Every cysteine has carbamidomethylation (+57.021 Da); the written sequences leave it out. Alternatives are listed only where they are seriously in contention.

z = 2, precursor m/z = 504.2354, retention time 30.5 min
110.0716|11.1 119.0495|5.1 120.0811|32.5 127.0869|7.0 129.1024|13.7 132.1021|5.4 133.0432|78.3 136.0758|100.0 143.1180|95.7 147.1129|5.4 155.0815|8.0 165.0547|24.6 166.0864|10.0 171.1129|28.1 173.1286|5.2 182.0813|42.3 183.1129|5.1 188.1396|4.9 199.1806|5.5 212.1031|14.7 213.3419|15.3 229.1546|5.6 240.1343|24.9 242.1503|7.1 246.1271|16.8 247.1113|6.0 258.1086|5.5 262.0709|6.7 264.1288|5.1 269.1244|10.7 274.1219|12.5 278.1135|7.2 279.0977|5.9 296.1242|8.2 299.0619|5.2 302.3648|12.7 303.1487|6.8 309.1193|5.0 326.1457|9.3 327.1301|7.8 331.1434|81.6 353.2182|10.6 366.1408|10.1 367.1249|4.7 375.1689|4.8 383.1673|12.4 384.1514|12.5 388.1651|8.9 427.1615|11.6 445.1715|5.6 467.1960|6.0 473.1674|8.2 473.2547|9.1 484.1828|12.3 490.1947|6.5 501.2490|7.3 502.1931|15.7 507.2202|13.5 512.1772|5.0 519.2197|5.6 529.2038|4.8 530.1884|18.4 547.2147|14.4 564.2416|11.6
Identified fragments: int GP-28 127.0869; imm. C(cam) 133.0432; imm. Y 136.0758; a2 143.1180; int GP 155.0815; b2 171.1129; y1 182.0813; int PN 212.1031; int IC-28 246.1271; int GPN 269.1244; int IC 274.1219; y2-18 278.1135; y2-17 279.0977; y2 296.1242; a3 303.1487; int PNN 326.1457; b3 331.1434; int GPNN 383.1673; a5 473.2547; y4-17 490.1947; b5 501.2490; y4 507.2202; y5-17 547.2147; y5 564.2416
Sequence: GICLGPNNY
Confidence: very high, 99%
Alternatives: none in contention
PTMs: only the fixed ones
Elemental formula: C43H66N12O14S
Theoretical neutral mass: 1006.4542 Da
Mass error: +2.0 ppm
Bond coverage: 6 of 8
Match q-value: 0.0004
Specificity: one end was not made by the enzyme
Stretches of unproven order: G1-I2, P6-N7

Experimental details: Sample species: Legionella pneumophila. Proteins were digested with trypsin. Instrument: Q Exactive, HCD.